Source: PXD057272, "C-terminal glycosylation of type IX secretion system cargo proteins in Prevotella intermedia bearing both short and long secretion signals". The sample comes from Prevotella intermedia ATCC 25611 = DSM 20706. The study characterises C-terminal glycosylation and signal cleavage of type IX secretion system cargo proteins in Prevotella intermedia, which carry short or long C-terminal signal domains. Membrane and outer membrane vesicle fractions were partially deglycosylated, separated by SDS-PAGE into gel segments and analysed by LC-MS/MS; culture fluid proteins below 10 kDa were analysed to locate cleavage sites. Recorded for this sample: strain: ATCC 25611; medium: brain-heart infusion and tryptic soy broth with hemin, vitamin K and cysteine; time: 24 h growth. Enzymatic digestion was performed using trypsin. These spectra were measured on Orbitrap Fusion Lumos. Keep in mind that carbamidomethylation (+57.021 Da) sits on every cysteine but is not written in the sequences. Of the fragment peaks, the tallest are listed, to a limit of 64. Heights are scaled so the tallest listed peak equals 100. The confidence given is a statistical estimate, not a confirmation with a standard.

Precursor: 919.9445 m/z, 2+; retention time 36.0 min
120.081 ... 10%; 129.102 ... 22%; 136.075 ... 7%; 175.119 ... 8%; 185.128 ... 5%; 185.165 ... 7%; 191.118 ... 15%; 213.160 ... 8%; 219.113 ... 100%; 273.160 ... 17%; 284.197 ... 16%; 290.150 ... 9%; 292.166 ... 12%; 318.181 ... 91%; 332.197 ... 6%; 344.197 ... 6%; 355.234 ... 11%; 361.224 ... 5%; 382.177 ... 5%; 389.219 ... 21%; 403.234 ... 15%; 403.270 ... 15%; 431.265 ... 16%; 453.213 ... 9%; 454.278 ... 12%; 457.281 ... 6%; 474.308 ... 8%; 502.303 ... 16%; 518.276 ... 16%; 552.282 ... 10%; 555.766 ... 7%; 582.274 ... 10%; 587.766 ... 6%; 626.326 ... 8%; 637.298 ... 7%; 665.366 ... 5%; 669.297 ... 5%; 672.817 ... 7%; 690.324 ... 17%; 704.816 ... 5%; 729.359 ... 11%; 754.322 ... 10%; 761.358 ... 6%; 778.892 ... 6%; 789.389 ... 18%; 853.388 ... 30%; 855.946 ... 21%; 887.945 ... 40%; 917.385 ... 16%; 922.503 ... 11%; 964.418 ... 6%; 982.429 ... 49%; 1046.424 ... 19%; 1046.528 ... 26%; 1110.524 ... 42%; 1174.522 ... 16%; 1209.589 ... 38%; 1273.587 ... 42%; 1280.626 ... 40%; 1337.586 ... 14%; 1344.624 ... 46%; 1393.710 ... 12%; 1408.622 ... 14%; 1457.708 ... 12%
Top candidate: FAVIAYKEYGDM(ox)M(ox)LR
Estimated confidence: very high, 99%
Modifications: oxidation on M12 and oxidation on M13 | Calculated monoisotopic mass: 1837.8743 Da | Precursor error: +0.1 ppm | Share of listed intensity explained: 69% | Bond coverage: 10 of 14 | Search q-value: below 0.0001 | Residues the ladder does not order: F1-A2, G10-D11, M12-L14
Assigned peaks: F immonium at 120.081; Y immonium at 136.075; y1 at 175.119; a2 at 191.118; b2 at 219.113; int AVI at 284.197; b3 at 318.181; int AVIA at 355.234; a4 at 403.270; b4 at 431.265; a5 at 474.308; b5 at 502.303; y4-CH4SO at 518.276; y9-CH4SO^2 at 555.766; y4 at 582.274; y9^2 at 587.766; y10-CH4SO^2 at 637.298; b6 at 665.366; y10^2 at 669.297; y11-CH4SO^2 at 672.817; y6-CH4SO at 690.324; y11^2 at 704.816; y12-CH4SO^2 at 729.359; y6 at 754.322; y12^2 at 761.358; y7-CH4SO at 853.388; p-CH4SO^2 at 887.945; y7 at 917.385; b8 at 922.503; y8-CH4SO at 982.429; y8 at 1046.424; y9-CH4SO at 1110.524; y9 at 1174.522; y10-CH4SO at 1273.587; y10 at 1337.586; y11-CH4SO at 1344.624; y11 at 1408.622; y12-CH4SO at 1457.708